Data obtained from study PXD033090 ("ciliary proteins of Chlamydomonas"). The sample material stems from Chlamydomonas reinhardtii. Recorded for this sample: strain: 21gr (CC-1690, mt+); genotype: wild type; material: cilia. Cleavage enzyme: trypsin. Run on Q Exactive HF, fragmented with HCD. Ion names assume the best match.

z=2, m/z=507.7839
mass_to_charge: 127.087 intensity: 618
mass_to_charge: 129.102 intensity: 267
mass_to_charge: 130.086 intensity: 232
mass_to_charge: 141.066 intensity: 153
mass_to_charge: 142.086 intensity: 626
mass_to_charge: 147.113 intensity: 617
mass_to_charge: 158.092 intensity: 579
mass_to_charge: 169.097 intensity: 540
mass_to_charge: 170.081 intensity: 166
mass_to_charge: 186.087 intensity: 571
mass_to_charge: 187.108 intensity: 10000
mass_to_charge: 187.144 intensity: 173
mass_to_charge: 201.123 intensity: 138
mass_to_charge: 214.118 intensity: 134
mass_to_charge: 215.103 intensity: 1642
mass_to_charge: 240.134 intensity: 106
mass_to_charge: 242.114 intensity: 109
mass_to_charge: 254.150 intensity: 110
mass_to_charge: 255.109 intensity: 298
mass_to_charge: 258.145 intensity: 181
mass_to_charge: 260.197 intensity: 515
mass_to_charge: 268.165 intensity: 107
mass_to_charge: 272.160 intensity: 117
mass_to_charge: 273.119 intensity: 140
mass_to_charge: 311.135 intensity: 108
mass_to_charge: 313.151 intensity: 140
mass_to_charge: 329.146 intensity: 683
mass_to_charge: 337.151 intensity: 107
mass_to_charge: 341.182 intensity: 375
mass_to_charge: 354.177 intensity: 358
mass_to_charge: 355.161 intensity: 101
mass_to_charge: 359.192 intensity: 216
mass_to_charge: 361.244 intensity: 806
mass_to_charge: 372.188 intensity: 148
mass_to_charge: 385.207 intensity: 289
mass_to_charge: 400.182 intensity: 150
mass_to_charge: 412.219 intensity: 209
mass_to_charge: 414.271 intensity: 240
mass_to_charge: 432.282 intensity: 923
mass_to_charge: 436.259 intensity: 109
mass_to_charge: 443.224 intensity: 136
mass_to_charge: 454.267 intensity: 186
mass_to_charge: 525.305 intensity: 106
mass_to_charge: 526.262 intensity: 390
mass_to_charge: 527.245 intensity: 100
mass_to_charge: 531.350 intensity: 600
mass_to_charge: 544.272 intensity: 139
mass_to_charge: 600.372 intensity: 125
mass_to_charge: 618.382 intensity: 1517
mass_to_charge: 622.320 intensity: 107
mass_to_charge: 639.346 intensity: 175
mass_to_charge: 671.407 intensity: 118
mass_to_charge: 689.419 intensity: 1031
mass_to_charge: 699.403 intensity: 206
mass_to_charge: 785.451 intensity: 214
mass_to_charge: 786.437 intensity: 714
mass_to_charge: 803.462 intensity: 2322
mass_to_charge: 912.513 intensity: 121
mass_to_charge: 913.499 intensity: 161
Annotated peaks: 786.437 = y7, 158.092 = y1-NH3, 385.207 = y7-NH3 2+, 201.123 = a2, 272.160 = a3
Peptide call: EVAQLEAVR
How sure: 60%